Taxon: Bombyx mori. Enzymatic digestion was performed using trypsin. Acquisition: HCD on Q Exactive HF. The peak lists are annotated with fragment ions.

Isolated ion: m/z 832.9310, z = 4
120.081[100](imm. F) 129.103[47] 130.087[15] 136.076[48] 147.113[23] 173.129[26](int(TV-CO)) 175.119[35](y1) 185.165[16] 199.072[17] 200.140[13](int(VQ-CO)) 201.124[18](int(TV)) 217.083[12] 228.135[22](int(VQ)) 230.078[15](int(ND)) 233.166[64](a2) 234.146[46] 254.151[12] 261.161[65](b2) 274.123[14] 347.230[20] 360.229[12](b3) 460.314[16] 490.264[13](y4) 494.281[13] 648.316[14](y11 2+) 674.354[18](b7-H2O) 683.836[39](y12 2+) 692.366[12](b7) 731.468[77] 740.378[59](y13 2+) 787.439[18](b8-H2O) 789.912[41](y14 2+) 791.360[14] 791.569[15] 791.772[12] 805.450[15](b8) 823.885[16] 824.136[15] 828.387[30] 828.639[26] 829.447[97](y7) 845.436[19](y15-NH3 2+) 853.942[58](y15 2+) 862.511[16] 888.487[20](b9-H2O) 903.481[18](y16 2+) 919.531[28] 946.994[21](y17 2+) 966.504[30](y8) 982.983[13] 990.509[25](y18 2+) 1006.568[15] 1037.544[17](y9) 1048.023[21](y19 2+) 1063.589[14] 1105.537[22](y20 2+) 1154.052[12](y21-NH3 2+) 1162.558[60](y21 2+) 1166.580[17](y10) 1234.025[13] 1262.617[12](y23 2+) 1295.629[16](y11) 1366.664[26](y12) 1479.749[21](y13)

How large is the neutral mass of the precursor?
3327.695 Da, found by subtracting 1.00728 from the m/z and multiplying the difference by 4.

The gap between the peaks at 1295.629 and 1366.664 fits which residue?
Difference 71.035, in line with alanine (A) (residue mass 71.037).

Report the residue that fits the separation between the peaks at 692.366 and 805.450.
The gap amounts to 113.084; the matching residue is leucine or isoleucine (L/I) at residue mass 113.084.

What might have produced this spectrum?
1. IFVSSGTITVNDDSSVQVLAEEAHPLESIDR 99%
Probable co-eluting peptide: ESESC[+57.0215]DC[+57.0215]LQGFQLTHSLGGGTGSGMGTLLISK [z=4] - y1 147.113, b2 217.083, y2 234.146, y3 347.230, y4 460.314, y7 731.468, y8 862.511, y9 919.531, y10 1006.568, y11 1063.589